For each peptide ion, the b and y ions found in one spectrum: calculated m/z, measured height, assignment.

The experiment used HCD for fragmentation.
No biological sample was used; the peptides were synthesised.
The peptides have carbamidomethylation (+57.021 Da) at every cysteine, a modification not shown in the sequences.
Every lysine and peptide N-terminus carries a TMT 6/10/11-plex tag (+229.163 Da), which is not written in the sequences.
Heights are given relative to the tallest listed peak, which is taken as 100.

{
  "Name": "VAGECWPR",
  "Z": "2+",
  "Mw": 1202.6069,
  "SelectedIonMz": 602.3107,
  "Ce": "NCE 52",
  "peak_list": [[175.119,82,"y1"],[272.172,71,"y2"],[329.239,100,"b1"],[400.276,69,"b2"],[457.297,89,"b3"],[458.251,12,"y3"],[586.340,99,"b4"],[618.282,19,"y4"],[746.370,17,"b5"],[875.383,7,"y7"]]
}

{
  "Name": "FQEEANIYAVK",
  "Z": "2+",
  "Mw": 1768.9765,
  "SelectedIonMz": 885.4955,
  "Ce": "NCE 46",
  "peak_list": [[376.276,66,"y1"],[377.239,100,"b1"],[475.344,26,"y2"],[505.297,74,"b2"],[546.381,18,"y3"],[633.351,4,"y9²⁺"],[634.340,76,"b3"],[709.445,13,"y4"],[763.382,98,"b4"],[834.419,45,"b5"],[948.462,77,"b6"],[1061.547,8,"b7"]]
}

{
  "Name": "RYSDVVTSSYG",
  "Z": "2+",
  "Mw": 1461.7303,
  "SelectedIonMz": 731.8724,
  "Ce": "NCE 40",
  "peak_list": [[239.103,49,"y2"],[326.135,2,"y3"],[386.271,12,"b1"],[425.735,61,"b5²⁺"],[475.269,49,"b6²⁺"],[525.793,29,"b7²⁺"],[549.335,2,"b2"],[569.309,15,"b8²⁺"],[612.825,2,"b9²⁺"],[636.367,2,"b3"],[751.394,100,"b4"],[850.462,44,"b5"],[949.530,17,"b6"],[1050.578,2,"b7"],[1137.610,5,"b8"],[1224.642,2,"b9"]]
}

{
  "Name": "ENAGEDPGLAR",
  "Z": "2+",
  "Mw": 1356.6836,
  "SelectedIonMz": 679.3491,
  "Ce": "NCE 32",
  "peak_list": [[175.119,4,"y1"],[359.213,3,"b1"],[473.256,2,"b2"],[513.314,100,"y5"],[544.293,2,"b3"],[601.314,1,"b4"],[628.341,1,"y6"],[730.357,4,"b5"],[845.384,65,"b6"],[999.458,4,"b8"],[1112.542,1,"b9"],[1183.579,1,"b10"]]
}

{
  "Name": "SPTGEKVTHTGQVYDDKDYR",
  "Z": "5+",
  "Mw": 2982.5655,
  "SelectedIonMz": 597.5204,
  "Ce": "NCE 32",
  "peak_list": [[175.119,20,"y1"],[317.202,12,"b1"],[338.182,100,"y2"],[405.737,7,"y4²⁺"],[414.255,2,"b2"],[463.251,13,"y5²⁺"],[465.938,6,"b9³⁺"],[499.621,5,"b10³⁺"],[515.303,6,"b3"],[518.628,7,"b11³⁺"],[529.816,27,"b6²⁺"],[561.314,8,"b12³⁺"],[572.324,4,"b4"],[579.350,28,"b7²⁺"],[602.296,11,"y7²⁺"],[629.874,33,"b8²⁺"],[651.830,9,"y8²⁺"],[698.403,10,"b9²⁺"],[701.367,5,"b5"],[715.859,2,"y9²⁺"],[744.370,13,"y10²⁺"],[794.894,8,"y11²⁺"],[863.423,3,"y12²⁺"]]
}

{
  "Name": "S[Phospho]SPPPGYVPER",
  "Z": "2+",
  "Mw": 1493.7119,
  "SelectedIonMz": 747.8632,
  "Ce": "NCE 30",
  "peak_list": [[175.119,38,"y1"],[397.169,61,"b1"],[401.214,48,"y3"],[409.214,1,"y7²⁺"],[457.740,7,"y8²⁺"],[484.201,29,"b2"],[500.283,11,"y4"],[506.267,13,"y9²⁺"],[581.253,5,"b3"],[663.346,4,"y5"],[678.306,1,"b4"],[720.367,4,"y6"],[817.420,11,"y7"],[832.380,3,"b6"],[914.473,21,"y8"],[995.444,7,"b7"],[1011.526,100,"y9"],[1094.512,17,"b8"],[1098.558,40,"y10"]]
}